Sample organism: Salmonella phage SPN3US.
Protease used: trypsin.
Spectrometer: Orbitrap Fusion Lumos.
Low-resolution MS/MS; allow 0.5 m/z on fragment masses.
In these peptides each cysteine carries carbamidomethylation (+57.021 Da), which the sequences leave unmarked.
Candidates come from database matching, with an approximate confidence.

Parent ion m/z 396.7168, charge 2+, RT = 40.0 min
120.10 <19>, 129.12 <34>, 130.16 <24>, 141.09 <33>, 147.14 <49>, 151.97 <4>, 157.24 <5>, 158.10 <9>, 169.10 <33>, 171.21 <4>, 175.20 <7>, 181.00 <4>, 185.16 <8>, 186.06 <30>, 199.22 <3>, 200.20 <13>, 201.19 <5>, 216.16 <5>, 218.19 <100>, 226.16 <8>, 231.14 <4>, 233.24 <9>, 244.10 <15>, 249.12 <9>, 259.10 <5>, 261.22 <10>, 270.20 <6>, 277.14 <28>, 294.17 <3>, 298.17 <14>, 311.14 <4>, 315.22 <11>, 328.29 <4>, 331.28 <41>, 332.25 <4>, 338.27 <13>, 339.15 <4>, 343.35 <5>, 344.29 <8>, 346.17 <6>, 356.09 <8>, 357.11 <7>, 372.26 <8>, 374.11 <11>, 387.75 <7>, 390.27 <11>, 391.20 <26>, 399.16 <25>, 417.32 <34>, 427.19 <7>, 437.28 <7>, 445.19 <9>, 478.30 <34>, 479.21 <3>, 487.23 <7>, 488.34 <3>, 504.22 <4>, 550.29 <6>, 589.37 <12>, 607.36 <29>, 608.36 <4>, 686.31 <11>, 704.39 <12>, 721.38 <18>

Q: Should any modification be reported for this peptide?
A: The answer is no.

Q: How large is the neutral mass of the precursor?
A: Computed: 791.419 Da. Method: (m/z − 1.00728) × 2.

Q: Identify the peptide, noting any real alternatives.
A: ANEFIAK
Est. probability: 0.99
Competing matches: none close

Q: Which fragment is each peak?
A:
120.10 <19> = imm F, 129.12 <34> = y1-H2O+, 130.16 <24> = unknown, 141.09 <33> = unknown, 147.14 <49> = y1+, 151.97 <4> = unknown, 157.24 <5> = unknown, 158.10 <9> = a2+, 169.10 <33> = b2-NH3+, 171.21 <4> = unknown, 175.20 <7> = unknown, 181.00 <4> = unknown, 185.16 <8> = unknown, 186.06 <30> = b2+, 199.22 <3> = unknown, 200.20 <13> = y2-H2O+, 201.19 <5> = unknown, 216.16 <5> = unknown, 218.19 <100> = y2+, 226.16 <8> = unknown, 231.14 <4> = unknown, 233.24 <9> = unknown, 244.10 <15> = unknown, 249.12 <9> = unknown, 259.10 <5> = unknown, 261.22 <10> = unknown, 270.20 <6> = unknown, 277.14 <28> = unknown, 294.17 <3> = unknown, 298.17 <14> = b3-NH3+, 311.14 <4> = unknown, 315.22 <11> = b3+, 328.29 <4> = unknown, 331.28 <41> = y3+, 332.25 <4> = unknown, 338.27 <13> = unknown, 339.15 <4> = unknown, 343.35 <5> = unknown, 344.29 <8> = unknown, 346.17 <6> = unknown, 356.09 <8> = unknown, 357.11 <7> = unknown, 372.26 <8> = unknown, 374.11 <11> = unknown, 387.75 <7> = p-H2O++, 390.27 <11> = unknown, 391.20 <26> = unknown, 399.16 <25> = unknown, 417.32 <34> = unknown, 427.19 <7> = unknown, 437.28 <7> = unknown, 445.19 <9> = b4-NH3+, 478.30 <34> = y4+, 479.21 <3> = y4+ isotope, 487.23 <7> = unknown, 488.34 <3> = unknown, 504.22 <4> = unknown, 550.29 <6> = unknown, 589.37 <12> = y5-H2O+, 607.36 <29> = y5+, 608.36 <4> = y5+ isotope, 686.31 <11> = unknown, 704.39 <12> = y6-NH3+, 721.38 <18> = y6+